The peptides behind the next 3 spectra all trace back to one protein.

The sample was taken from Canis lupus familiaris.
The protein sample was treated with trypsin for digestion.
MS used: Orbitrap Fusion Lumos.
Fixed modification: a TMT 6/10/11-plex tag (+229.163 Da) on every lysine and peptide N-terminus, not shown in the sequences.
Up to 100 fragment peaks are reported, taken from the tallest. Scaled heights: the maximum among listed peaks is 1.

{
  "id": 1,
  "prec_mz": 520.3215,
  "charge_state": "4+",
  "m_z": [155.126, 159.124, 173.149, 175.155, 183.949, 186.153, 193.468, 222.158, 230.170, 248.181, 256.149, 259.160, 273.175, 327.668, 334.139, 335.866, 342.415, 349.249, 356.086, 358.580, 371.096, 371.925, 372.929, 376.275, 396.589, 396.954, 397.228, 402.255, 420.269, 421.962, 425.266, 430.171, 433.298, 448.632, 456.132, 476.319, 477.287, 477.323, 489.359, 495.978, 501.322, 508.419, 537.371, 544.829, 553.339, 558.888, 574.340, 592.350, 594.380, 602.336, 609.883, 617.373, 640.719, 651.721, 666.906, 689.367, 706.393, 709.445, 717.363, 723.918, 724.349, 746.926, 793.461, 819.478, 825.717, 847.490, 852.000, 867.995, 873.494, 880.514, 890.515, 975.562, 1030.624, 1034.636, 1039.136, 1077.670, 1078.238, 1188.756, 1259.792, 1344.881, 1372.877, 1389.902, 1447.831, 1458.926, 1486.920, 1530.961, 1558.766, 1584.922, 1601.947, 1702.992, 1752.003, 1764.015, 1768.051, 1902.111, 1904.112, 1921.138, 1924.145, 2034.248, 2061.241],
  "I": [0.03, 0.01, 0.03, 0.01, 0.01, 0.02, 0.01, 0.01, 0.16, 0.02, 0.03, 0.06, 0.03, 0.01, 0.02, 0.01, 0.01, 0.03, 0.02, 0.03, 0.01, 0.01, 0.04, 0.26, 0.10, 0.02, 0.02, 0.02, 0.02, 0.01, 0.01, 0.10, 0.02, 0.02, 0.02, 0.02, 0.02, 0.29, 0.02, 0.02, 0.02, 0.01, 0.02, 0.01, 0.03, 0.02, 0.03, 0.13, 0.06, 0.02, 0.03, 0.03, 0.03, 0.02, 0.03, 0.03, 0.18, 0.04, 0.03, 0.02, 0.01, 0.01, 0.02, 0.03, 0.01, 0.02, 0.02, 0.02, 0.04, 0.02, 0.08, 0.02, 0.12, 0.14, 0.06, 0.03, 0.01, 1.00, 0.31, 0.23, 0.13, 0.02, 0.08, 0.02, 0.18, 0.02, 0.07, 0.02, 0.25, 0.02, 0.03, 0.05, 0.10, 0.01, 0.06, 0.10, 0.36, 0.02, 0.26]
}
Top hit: KKEDALNDTK (firm)
Labelled peaks: {"1188.76": "b4", "1259.79": "b5", "477.32": "y2", "376.28": "y1", "1601.95": "b8", "1344.88": "a6", "706.39": "y4", "1486.92": "b7", "230.17": "whole tag", "592.35": "y3", "1372.88": "b6", "890.52": "y6", "873.49": "y6-NH3", "358.58": "b3^3", "689.37": "y4-NH3", "819.48": "y5", "574.34": "y3-H2O", "1458.93": "a7", "1702.99": "b9", "1584.92": "b8-NH3", "537.37": "b3^2", "852.00": "b9^2", "602.34": "internal KED"}

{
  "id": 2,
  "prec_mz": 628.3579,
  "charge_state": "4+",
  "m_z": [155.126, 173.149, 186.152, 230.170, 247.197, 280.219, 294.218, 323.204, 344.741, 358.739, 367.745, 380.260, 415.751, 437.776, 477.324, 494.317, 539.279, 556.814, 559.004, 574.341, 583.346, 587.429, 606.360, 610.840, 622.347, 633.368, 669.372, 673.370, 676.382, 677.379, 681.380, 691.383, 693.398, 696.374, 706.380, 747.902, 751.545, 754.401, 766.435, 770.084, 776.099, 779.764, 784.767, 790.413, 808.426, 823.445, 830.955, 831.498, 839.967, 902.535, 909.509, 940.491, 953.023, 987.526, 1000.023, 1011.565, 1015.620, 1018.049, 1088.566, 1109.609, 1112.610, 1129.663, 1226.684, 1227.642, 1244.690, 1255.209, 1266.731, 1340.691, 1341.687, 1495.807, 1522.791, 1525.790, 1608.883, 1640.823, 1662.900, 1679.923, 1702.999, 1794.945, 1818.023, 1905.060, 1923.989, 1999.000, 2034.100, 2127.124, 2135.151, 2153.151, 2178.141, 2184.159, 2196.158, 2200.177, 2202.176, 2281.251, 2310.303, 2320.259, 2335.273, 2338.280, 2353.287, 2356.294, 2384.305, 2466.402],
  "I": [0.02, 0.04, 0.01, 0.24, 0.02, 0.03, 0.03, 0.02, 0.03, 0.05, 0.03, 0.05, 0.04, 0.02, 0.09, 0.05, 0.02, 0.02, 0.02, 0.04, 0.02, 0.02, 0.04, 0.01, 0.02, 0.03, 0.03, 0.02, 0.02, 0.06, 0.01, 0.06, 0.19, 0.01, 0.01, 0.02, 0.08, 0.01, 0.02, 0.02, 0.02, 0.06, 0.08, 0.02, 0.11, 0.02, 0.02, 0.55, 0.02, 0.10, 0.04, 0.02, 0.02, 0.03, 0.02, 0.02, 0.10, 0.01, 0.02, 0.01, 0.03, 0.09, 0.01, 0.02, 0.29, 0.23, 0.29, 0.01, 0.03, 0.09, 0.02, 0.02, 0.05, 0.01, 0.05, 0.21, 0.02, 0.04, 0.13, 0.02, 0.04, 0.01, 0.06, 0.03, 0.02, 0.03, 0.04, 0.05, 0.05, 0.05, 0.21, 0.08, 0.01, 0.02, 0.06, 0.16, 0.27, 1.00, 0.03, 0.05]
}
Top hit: KEDALNDTKDSETK (firm)
Labelled peaks: {"831.50": "b3", "1266.73": "y7", "1244.69": "b7", "230.17": "whole tag", "1679.92": "y11", "693.40": "y4", "1818.02": "b10", "808.43": "y5", "1015.62": "b5", "902.54": "b4", "477.32": "y2", "1129.66": "b6", "1495.81": "y9", "691.38": "y8^2", "2034.10": "b12", "358.74": "b2^2", "1608.88": "y10", "1662.90": "y11-NH3", "606.36": "y3", "1794.95": "y12", "909.51": "b10^2", "574.34": "y6-H2O^2", "1923.99": "y13", "294.22": "b1^2", "790.41": "y5-H2O", "583.35": "y6^2", "673.37": "b8^2", "1905.06": "b11", "587.43": "b1", "1703.00": "b9", "2135.15": "b13", "953.02": "b11^2", "1226.68": "b7-H2O"}

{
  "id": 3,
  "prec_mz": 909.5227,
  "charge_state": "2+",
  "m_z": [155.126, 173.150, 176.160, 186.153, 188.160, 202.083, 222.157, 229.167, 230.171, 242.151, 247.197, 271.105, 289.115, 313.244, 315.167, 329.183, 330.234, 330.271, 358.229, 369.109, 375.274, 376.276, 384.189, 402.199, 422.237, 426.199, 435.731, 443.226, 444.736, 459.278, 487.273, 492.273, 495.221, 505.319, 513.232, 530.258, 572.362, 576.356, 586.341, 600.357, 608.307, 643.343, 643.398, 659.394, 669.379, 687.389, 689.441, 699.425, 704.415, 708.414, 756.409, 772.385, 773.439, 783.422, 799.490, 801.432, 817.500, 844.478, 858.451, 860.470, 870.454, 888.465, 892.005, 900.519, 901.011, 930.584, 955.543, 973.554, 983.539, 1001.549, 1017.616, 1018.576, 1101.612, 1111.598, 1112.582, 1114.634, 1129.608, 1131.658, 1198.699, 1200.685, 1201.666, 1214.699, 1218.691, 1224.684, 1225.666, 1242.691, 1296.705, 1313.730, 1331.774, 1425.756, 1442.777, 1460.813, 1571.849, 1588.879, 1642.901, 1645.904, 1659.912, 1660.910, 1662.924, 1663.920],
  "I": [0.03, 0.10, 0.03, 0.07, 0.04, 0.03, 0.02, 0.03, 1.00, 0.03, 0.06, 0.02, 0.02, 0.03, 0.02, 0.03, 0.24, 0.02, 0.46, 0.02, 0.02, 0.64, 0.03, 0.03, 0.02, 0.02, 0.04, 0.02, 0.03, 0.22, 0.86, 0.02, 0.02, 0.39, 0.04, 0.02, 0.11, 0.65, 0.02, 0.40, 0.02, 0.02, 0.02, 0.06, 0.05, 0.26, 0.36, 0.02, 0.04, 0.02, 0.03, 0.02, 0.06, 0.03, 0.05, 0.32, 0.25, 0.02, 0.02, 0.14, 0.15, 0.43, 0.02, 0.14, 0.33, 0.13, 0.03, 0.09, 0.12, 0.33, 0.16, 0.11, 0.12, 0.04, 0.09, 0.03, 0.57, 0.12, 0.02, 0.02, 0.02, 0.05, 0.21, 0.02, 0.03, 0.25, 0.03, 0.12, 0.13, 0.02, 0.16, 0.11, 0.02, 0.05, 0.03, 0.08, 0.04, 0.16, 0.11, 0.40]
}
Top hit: QELSNSLQIAEK (firm)
Labelled peaks: {"230.17": "whole tag", "487.27": "b2", "576.36": "y3", "376.28": "y1", "1129.61": "b8", "358.23": "b1", "888.47": "b6", "600.36": "b3", "505.32": "y2", "689.44": "y4", "901.01": "precursor-NH3^2", "1001.55": "b7", "801.43": "b5", "687.39": "b4", "817.50": "y5", "1242.69": "b9", "330.23": "a1", "459.28": "a2", "1218.69": "y9", "1017.62": "y7", "1442.78": "b11", "870.45": "b6-H2O", "900.52": "precursor-H2O^2", "860.47": "a6", "930.58": "y6", "1331.77": "y10", "1131.66": "y8", "983.54": "b7-H2O", "1313.73": "b10", "1101.61": "a8", "572.36": "a3", "1460.81": "y11", "973.55": "a7", "1112.58": "b8-NH3", "773.44": "a5", "659.39": "a4", "669.38": "b4-H2O", "799.49": "y5-H2O", "1214.70": "a9", "1111.60": "b8-H2O", "783.42": "b5-H2O", "1225.67": "b9-NH3", "329.18": "internal SLQ", "402.20": "internal LSNS", "1114.63": "y8-NH3", "242.15": "internal LQ", "202.08": "internal SN", "1296.71": "b10-NH3", "443.23": "internal NSLQ", "1200.69": "y9-H2O", "1425.76": "b11-NH3", "1201.67": "y9-NH3", "289.12": "internal SNS", "1224.68": "b9-H2O", "315.17": "internal LSN", "271.11": "internal SNS-H2O"}

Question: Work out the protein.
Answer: Clusterin (CLU, P25473).

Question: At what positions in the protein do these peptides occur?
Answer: KKEDALNDTK (80-89), KEDALNDTKDSETK (81-94), QELSNSLQIAEK (321-332).

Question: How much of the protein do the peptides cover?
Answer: 27 of its 445 residues (6%).